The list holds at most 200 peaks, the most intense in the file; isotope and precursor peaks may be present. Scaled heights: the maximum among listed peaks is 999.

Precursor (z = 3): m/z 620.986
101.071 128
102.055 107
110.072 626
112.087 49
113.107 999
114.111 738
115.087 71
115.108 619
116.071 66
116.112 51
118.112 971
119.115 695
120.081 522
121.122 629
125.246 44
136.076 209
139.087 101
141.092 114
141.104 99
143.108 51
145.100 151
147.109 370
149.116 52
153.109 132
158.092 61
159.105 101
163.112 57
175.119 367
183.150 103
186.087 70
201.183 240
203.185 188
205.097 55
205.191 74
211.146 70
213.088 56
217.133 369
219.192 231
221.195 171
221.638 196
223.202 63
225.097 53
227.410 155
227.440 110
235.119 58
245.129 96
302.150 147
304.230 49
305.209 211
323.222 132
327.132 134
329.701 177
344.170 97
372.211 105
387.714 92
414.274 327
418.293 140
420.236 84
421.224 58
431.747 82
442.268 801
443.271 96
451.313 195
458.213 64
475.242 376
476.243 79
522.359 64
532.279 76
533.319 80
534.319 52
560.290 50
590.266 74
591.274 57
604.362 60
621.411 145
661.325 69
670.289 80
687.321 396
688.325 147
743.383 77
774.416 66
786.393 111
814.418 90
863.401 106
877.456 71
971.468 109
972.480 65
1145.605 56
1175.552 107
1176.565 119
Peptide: [iTRAQ8plex]-HPFGFGQVPDNWR (prob. 0.99)
Molecular formula: C80[13C]7H121N24[15N]O21
Calculated mass: 1859.9374 Da
Backbone bonds with an ion: 9 of 12
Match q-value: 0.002
From protein: protein-lysine 6-oxidase (LOXL1, A0A452FJU6)
Protein's organism: Capra hircus
Peak annotations: Imm-Q at 101.071, Imm-H at 110.072, Imm-R-NH3 at 112.087, reporter at 113.107, reporter at 114.111, reporter at 115.108, reporter at 116.112, reporter at 118.112, reporter at 119.115, reporter at 121.122, y1-NH3 at 158.092, y1 at 175.119, b1++ at 221.638, internal-PFG at 302.150, internal-PDN at 327.132, y5++ at 344.170, b4++ at 372.211, a1 at 414.274, b1 at 442.268, b1 13C at 443.271, y3-NH3 at 458.213, y3 at 475.242, y3 13C at 476.243, y4 at 590.266, y4 13C at 591.274, y5-NH3 at 670.289, y5 at 687.321, y5 13C at 688.325, y6 at 786.393, y8 at 971.468, y8 13C at 972.480, y10 at 1175.552, y10 13C at 1176.565

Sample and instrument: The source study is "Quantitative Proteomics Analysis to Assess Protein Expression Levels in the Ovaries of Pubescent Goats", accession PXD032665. Organism of origin: Capra hircus. Recorded for this sample: strain: Anhui white goat; material: ovary; itraq mix: prepubertal and pubertal ovaries. Proteolysis: trypsin. MS used: Q Exactive HF.